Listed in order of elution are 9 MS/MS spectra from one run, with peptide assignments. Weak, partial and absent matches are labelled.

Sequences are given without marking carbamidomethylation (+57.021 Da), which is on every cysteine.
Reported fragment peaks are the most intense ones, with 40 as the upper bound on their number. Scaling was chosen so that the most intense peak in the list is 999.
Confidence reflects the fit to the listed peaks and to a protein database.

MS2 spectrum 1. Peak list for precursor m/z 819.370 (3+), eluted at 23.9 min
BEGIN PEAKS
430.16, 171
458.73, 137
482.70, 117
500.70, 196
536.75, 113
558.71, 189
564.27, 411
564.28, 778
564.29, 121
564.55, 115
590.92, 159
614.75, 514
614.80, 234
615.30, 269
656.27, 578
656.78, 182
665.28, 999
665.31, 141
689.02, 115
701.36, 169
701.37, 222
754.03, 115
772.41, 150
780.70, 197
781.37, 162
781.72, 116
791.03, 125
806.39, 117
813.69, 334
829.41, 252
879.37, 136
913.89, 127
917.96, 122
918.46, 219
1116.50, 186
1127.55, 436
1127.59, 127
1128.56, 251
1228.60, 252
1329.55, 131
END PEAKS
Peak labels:
701.36	y(8)
829.41	y(10) +GA
458.73	y(11) 2+ +S
1127.55	y(13) +PN
564.28	y(13) 2+
1228.60	y(14) +T
614.80	y(14) 2+
917.96	y(20) 2+
500.70	b(9) 2+
614.75	b(11) 2+ +DI
1329.55	b(12) +T
665.28	b(12) 2+
913.89	b(18) 2+
656.27	b(12)-H2O 2+
813.69	p-NH3 3+
615.30	y(14) 2+ isotope
918.46	y(20) 2+ isotope
Sequences that fit:
1. S(+79.97)HTSEGAHLDITPNSGAAGNSAGPK (tentative)
2. SHTS(+79.97)EGAHLDITPNSGAAGNSAGPK (doubtful)
3. SHT(+79.97)SEGAHLDITPNSGAAGNSAGPK (doubtful)
Protein match: Protein NDRG1 (NDRG1, Q92597)

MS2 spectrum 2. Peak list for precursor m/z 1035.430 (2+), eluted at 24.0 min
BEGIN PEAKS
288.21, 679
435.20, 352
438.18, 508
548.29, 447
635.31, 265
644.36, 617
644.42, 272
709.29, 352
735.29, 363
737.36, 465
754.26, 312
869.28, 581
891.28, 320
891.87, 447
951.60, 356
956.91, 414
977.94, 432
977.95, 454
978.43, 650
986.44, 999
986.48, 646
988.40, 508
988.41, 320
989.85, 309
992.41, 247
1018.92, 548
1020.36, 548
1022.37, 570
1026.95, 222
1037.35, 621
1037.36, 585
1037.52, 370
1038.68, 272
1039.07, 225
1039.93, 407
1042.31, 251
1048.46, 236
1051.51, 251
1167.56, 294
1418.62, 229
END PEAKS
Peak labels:
435.20	y(3) +CQK
548.29	y(4) +L
635.31	y(5) +S
1051.51	y(9)
709.29	b(8)-H3PO4
986.44	p-H3PO4 2+
Sequences that fit:
1. S(+79.97)EAGHASSPDSEVTSLCQK (tentative)
2. SEAGHAS(+79.97)SPDSEVTSLCQK (doubtful)
3. SEAGHASS(+79.97)PDSEVTSLCQK (doubtful)
Protein match: Zinc finger CCHC domain-containing protein 8 (ZCCHC8, Q6NZY4)

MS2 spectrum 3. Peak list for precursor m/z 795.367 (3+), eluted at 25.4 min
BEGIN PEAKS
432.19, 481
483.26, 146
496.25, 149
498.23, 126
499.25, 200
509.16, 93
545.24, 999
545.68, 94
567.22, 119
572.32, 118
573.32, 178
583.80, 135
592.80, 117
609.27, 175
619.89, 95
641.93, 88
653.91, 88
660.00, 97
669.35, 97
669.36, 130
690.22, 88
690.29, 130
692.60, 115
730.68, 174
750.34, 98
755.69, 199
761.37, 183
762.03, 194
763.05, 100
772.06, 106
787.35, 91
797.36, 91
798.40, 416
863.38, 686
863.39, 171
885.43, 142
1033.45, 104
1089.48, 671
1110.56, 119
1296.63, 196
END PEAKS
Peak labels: none
Sequences that fit:
1. TNGVTLYPYQISQLM(+15.99)TES(+79.97)SR (doubtful)
2. TNGVTLYPYQISQLM(+15.99)TESS(+79.97)R (doubtful)
3. TNGVTLYPYQISQLM(+15.99)T(+79.97)ESSR (doubtful)

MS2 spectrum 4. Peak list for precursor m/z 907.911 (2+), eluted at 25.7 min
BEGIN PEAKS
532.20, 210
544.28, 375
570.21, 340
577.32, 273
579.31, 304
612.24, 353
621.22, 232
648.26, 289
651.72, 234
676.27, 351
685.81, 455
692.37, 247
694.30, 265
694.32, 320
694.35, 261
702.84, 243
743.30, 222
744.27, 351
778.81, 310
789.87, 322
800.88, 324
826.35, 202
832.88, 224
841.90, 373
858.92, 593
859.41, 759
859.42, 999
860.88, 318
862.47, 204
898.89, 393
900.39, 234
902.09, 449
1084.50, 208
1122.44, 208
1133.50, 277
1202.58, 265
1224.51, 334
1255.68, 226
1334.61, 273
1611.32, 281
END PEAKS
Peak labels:
685.81	y(12) 2+
579.31	y(11)-H3PO4 2+
744.27	b(7)-NH3
826.35	b(15)-NH3 2+
858.92	p-H3PO4 2+
898.89	p-H2O 2+
859.42	p-H3PO4 2+ isotope
Sequences that fit:
1. SEDLDNSIDKT(+79.97)EAGIK (tentative)
2. SEDLDNS(+79.97)IDKTEAGIK (doubtful)

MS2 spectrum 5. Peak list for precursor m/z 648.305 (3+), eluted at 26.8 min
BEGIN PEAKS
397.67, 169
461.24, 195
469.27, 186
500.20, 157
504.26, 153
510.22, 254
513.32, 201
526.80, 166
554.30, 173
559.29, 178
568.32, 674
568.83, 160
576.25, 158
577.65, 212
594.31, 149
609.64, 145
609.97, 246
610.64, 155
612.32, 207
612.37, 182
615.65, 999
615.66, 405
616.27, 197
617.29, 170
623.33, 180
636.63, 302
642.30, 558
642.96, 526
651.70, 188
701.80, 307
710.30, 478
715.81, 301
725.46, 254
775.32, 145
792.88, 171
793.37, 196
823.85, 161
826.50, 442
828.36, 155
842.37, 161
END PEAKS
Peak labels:
612.37	y(6)
725.46	y(7) +L
826.50	y(8) +T
526.80	y(10) 2+ +PE
793.37	y(14) 2+
710.30	b(6)
715.81	b(12) 2+
469.27	y(9)-H2O 2+
612.32	b(6)-H3PO4
510.22	b(9)-H3PO4 2+
617.29	b(11)-H3PO4 2+
615.65	p-H3PO4 3+
642.30	p-H2O 3+
Sequences that fit:
1. NRSS(+79.97)GKT(+79.97)PETLVPTAPK (tentative)
2. NRS(+79.97)SGKT(+79.97)PETLVPTAPK (doubtful)
Protein match: Mediator of DNA damage checkpoint protein 1 (MDC1, Q14676)

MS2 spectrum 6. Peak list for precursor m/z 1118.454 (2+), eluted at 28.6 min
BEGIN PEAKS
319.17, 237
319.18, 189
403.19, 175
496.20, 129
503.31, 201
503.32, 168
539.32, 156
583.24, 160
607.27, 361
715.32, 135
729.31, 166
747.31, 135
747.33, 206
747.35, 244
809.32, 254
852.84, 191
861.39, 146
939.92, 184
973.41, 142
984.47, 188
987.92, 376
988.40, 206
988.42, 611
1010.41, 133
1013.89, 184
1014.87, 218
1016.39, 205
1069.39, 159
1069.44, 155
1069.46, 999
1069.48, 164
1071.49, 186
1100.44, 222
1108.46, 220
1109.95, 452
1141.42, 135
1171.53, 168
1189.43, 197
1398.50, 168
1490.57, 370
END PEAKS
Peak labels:
809.32	y(14) 2+
852.84	y(15) 2+ +S
1010.41	y(18) 2+ +SDL
747.31	b(7)
973.41	b(9) +PE
1490.57	b(14)
729.31	b(7)-H2O
1069.46	p-H3PO4 2+
1109.95	p-NH3 2+
Sequences that fit:
1. SESDLSQPESDEEGYALS(+79.97)GR (tentative)
2. SESDLSQPES(+79.97)DEEGYALSGR (doubtful)
3. SESDLSQPESDEEGY(+79.97)ALSGR (doubtful)
Protein match: Probable E3 ubiquitin-protein ligase HERC1 (HERC1, Q15751)

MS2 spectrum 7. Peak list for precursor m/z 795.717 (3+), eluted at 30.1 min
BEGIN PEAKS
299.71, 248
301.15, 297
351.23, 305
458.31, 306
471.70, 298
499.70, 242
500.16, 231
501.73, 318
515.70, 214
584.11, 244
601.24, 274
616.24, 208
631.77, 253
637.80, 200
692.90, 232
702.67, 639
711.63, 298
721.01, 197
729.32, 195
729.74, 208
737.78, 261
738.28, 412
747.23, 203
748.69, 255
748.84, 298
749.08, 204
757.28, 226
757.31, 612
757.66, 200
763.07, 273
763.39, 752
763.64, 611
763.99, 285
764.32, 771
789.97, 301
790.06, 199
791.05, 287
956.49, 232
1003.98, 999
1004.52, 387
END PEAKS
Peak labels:
299.71	y(5) 2+
692.90	y(12) 2+
1003.98	y(17) 2+
616.24	b(11) 2+
737.78	b(13) 2+ +QD
1004.52	y(18)-H3PO4 2+
763.07	p-H3PO4 3+
790.06	p-NH3 3+
738.28	b(13) 2+ isotope
Sequences that fit:
1. AAHVPENS(+79.97)DTEQDVLTVKPVR (tentative)
2. AAHVPENSDTEQDVLT(+79.97)VKPVR (doubtful)
3. AAHVPENSDT(+79.97)EQDVLTVKPVR (doubtful)
Protein match: Zinc finger protein 106 (ZNF106, Q9H2Y7)

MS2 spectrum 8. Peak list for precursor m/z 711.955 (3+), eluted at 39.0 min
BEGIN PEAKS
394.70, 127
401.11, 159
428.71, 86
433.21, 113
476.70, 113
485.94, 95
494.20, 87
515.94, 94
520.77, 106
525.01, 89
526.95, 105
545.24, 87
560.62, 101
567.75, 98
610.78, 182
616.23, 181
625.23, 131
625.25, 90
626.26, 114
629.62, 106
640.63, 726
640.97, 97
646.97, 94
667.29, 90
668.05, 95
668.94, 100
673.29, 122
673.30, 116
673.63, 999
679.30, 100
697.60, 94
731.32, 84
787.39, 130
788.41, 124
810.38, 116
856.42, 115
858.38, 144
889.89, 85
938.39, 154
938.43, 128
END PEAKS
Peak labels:
787.39	y(7)
858.38	y(14) 2+
938.39	y(15) 2+ +C
668.94	y(16) 3+ +E
856.42	y(8)-H3PO4
428.71	y(8)-H3PO4 2+
401.11	b(3)-H2O
625.23	b(10)-H3PO4 2+
679.30	p-H3PO4 3+
Sequences that fit:
1. EECPRPMS(+79.97)IS(+79.97)PPDFSPK (fairly confident)
Matched intensity: 19%
Cleavages seen: 4 of 16
Protein match: Microtubule-associated protein 1B (MAP1B, P46821)

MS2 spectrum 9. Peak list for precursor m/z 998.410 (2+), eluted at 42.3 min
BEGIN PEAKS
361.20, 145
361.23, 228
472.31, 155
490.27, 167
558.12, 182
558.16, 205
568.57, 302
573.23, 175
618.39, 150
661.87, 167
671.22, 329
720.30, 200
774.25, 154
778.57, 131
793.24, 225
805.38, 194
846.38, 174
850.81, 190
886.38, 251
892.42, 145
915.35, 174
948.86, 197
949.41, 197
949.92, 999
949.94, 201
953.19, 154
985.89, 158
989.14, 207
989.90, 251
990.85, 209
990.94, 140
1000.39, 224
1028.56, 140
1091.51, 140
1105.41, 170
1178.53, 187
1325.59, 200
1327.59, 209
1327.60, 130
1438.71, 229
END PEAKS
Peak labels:
361.20	y(3) +VDK
1091.51	y(9)
1178.53	y(10) +S
1325.59	y(11) +F
1438.71	y(12) +I
558.12	b(4)
671.22	b(5) +I
1105.41	b(9)
573.23	b(5)-H3PO4
720.30	b(6)-H3PO4
949.41	p-H3PO4 2+
989.90	p-NH3 2+
Sequences that fit:
1. CS(+79.97)TEIFSEASWEQVDK (leaning)
2. CST(+79.97)EIFSEASWEQVDK (doubtful)
Protein match: Phosphatidylinositol-3,5-bisphosphate 3-phosphatase MTMR3 (MTMR3, Q13615)

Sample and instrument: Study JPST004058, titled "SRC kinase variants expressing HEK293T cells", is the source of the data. Organism of origin: Homo sapiens. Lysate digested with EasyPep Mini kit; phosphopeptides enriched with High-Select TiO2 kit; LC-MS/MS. Conditions of this sample: strain: HEK293T; material: cell lysate; extract: TiO2 phosphopeptide enrichment; genotype: GFP only (control). Cleavage enzyme: trypsin.